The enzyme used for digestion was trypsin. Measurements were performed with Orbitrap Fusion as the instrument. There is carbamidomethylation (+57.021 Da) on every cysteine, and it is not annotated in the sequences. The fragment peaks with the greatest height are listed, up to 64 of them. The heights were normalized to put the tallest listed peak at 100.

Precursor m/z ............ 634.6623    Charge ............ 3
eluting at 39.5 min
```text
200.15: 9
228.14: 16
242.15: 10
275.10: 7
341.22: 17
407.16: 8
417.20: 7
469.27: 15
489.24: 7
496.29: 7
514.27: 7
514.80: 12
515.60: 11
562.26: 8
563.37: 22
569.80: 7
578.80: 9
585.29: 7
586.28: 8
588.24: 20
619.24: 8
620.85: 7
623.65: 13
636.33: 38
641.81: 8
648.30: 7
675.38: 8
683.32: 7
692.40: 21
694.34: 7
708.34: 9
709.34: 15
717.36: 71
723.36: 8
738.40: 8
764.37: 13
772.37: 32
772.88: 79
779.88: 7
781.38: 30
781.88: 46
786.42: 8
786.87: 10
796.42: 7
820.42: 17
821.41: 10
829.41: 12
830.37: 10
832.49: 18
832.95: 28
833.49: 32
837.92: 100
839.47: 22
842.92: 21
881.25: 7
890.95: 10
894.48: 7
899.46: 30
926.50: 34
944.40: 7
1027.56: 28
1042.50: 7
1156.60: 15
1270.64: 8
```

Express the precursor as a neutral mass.
It is 1900.965 Da, since (m/z − 1.00728) × 3 gives that value.

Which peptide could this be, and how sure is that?
NLLQYNETSFEFLKR, 99%

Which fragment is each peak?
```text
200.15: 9 unknown
228.14: 16 b2
242.15: 10 unknown
275.10: 7 unknown
341.22: 17 b3
407.16: 8 unknown
417.20: 7 unknown
469.27: 15 b4
489.24: 7 unknown
496.29: 7 unknown
514.27: 7 unknown
514.80: 12 unknown
515.60: 11 unknown
562.26: 8 unknown
563.37: 22 y4
569.80: 7 y9-H2O++
578.80: 9 y9++
585.29: 7 unknown
586.28: 8 unknown
588.24: 20 unknown
619.24: 8 unknown
620.85: 7 unknown
623.65: 13 unknown
636.33: 38 unknown
641.81: 8 unknown
648.30: 7 unknown
675.38: 8 y5-NH3
683.32: 7 unknown
692.40: 21 y5
694.34: 7 unknown
708.34: 9 y11-H2O++
709.34: 15 unknown
717.36: 71 y11++
723.36: 8 unknown
738.40: 8 unknown
764.37: 13 unknown
772.37: 32 y12-H2O++
772.88: 79 y12-NH3++
779.88: 7 unknown
781.38: 30 y12++
781.88: 46 y12++ iso1
786.42: 8 unknown
786.87: 10 unknown
796.42: 7 unknown
820.42: 17 unknown
821.41: 10 unknown
829.41: 12 y13-NH3++
830.37: 10 unknown
832.49: 18 unknown
832.95: 28 unknown
833.49: 32 unknown
837.92: 100 y13++
839.47: 22 y6
842.92: 21 unknown
881.25: 7 unknown
890.95: 10 unknown
894.48: 7 y14++
899.46: 30 unknown
926.50: 34 y7
944.40: 7 unknown
1027.56: 28 y8
1042.50: 7 unknown
1156.60: 15 y9
1270.64: 8 y10
```

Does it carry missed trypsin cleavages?
1 (after K14).

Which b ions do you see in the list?
b2, b3 and b4.

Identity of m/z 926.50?
The annotation at m/z 926.50 is y7, which stands for the last 7 residues (SFEFLKR), charge 1+.

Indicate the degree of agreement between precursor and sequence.
From the calculated m/z, 634.6634, an error of -1.7 ppm follows.